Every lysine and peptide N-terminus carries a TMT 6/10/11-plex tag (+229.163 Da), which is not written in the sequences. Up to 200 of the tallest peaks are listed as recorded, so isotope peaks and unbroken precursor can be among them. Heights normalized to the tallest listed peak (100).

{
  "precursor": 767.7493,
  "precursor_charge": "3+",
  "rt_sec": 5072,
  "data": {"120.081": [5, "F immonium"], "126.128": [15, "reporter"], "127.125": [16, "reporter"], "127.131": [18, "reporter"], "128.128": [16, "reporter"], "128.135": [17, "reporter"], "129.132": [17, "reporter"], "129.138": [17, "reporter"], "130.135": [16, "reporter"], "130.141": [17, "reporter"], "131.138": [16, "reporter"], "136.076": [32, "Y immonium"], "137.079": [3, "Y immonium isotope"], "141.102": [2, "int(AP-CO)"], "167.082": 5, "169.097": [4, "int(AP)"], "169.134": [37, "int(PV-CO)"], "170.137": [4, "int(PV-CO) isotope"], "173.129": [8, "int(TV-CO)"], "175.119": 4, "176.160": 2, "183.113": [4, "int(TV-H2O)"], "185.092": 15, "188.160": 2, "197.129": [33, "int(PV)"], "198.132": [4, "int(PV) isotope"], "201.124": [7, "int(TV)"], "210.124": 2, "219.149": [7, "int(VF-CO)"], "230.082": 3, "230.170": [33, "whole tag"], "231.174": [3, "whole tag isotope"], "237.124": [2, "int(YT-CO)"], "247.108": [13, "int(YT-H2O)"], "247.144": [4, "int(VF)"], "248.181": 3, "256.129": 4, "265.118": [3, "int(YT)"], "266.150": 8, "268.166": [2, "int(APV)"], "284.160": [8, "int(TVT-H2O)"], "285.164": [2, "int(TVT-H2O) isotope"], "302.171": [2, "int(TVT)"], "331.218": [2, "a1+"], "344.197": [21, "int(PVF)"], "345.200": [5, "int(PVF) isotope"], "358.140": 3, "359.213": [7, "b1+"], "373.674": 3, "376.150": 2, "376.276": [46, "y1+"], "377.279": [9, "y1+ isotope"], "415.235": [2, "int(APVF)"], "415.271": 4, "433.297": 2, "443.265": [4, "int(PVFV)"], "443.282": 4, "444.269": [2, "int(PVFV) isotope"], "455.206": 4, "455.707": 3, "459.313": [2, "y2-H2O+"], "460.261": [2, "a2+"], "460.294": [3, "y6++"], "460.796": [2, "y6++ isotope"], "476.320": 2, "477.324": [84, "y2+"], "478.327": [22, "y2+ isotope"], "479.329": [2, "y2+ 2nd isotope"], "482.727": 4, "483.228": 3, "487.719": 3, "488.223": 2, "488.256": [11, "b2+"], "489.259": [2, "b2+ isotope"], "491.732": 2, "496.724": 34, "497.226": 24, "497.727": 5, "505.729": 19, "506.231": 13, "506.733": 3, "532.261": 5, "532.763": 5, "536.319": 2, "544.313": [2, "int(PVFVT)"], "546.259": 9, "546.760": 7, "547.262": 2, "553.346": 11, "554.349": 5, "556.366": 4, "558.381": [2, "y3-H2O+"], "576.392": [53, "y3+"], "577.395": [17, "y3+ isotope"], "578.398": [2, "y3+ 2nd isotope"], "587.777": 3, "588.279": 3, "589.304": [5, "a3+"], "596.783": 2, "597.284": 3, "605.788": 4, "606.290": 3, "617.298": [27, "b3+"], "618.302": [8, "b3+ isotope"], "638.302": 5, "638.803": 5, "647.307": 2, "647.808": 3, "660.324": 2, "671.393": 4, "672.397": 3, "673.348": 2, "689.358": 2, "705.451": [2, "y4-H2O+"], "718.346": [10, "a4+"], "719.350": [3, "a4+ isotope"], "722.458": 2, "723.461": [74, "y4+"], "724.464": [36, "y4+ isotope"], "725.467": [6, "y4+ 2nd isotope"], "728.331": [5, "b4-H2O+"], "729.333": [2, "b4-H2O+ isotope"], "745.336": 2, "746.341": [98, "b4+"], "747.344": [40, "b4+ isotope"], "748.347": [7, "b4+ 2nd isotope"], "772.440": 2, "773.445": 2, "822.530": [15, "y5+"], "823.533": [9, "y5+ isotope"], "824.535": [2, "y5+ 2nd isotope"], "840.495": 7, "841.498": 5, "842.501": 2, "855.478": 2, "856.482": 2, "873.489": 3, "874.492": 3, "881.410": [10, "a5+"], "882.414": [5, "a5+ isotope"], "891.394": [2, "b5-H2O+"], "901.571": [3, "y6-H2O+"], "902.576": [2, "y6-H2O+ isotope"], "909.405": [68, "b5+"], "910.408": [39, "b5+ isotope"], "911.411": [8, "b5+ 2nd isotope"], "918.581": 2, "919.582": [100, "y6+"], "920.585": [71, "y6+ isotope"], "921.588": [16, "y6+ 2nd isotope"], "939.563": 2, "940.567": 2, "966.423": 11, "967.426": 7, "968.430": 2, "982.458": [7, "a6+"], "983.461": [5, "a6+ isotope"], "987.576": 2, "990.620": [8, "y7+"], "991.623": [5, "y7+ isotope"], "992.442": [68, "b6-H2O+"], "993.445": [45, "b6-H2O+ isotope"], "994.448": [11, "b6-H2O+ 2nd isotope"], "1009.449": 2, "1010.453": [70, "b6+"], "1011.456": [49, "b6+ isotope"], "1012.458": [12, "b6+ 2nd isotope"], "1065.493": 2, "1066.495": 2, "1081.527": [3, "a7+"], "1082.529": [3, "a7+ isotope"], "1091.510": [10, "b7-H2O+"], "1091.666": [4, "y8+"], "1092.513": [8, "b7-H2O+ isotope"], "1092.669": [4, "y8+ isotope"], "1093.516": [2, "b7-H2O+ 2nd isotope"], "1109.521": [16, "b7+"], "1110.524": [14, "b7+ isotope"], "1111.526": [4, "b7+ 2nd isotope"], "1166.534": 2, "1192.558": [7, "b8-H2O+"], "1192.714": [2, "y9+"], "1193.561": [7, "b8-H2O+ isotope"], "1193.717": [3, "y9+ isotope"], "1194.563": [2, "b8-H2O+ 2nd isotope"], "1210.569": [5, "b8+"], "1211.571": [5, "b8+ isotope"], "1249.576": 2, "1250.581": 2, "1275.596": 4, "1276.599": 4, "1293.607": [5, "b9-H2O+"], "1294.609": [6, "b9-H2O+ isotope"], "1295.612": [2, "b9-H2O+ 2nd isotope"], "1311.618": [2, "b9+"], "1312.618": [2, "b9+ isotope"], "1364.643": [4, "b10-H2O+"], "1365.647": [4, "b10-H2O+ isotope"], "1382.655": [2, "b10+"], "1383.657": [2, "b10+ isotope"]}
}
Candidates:
1) EEEEYTVTTAPVFVTK [very strong]
Mods: only the fixed ones | Molecular formula: C99[13C]8H167N19[15N]2O34 | Mass error: +2.9 ppm | Explained intensity: 83% | Backbone bonds with an ion: 15 of 15 | Species: Drosophila melanogaster

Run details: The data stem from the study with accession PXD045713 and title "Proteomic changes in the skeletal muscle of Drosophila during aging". Material from Drosophila melanogaster was analysed. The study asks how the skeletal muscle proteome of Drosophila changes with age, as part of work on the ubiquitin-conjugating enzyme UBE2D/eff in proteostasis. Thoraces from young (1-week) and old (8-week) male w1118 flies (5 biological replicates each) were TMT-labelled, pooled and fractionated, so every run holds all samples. Conditions of this sample: run type: fraction series; strain: w1118; material: thorax (skeletal muscle), male; mixed conditions: age 1 week and 8 weeks; fraction: 11. The sample was digested using trypsin. Spectra from Orbitrap Fusion, fragmentation method HCD.